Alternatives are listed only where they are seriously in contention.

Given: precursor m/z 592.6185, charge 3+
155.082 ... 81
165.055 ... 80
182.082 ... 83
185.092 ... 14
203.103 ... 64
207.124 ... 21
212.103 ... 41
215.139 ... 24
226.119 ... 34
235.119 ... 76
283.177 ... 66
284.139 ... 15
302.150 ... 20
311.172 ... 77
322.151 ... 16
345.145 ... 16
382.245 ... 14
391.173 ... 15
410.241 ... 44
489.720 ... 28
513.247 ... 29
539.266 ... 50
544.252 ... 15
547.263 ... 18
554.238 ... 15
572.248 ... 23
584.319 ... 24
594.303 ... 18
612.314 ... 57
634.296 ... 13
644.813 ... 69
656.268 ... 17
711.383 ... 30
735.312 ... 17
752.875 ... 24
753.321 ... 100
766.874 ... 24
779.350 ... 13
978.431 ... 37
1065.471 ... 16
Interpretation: GPFPGGVVSPQPHSSYY - 0.99
Chemical formula: C83H114N20O24
Error: +1.2 ppm
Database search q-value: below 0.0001
Stretches of unproven order: G1-P2, P4-G6, P10-Q11, H13-S15
Assignments: y1 (182.082), y2 (345.145), y5 (656.268), y6 (753.321), y8 (978.431), y8^2 (489.720), y9 (1065.471), b2 (155.082), b3 (302.150), b6 (513.247), b7 (612.314), b8 (711.383), y6-H2O (735.312), b3-H2O (284.139), b7-H2O (594.303), a7 (584.319), internal-PGG (212.103), internal-PGGV (311.172), internal-PHS (322.151), internal-PGGVV (410.241), internal-PQPHS (547.263), internal-PHSSY (572.248), internal-PQPHSS (634.296)

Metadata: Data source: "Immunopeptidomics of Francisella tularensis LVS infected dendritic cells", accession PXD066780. Was there a digestion step? No, the peptides were measured without protease treatment. Instrument | Q Exactive.